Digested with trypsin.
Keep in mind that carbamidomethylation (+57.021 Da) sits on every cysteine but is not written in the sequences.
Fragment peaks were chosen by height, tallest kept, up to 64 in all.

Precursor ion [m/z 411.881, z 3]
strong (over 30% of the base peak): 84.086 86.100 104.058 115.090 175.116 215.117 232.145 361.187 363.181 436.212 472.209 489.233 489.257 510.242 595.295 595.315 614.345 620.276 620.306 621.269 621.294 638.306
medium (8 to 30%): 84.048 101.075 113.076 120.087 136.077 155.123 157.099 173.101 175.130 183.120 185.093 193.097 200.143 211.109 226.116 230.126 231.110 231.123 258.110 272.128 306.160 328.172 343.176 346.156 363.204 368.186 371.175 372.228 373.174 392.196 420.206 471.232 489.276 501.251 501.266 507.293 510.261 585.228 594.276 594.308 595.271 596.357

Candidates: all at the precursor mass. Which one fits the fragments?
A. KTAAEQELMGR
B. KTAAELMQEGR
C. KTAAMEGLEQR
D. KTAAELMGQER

KTAAELMQEGR, candidate B.

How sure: 0.99
Peaks accounted for: 175.116 [y1 +R], 232.145 [y2 +G], 361.187 [y3 +E], 489.233 [y4 +Q], 620.276 [y5 +M], 372.228 [b4], 501.266 [b5 +E], 614.345 [b6 +L], 215.117 [y2-NH3], 343.176 [y3-H2O], 471.232 [y4-H2O], 472.209 [y4-NH3]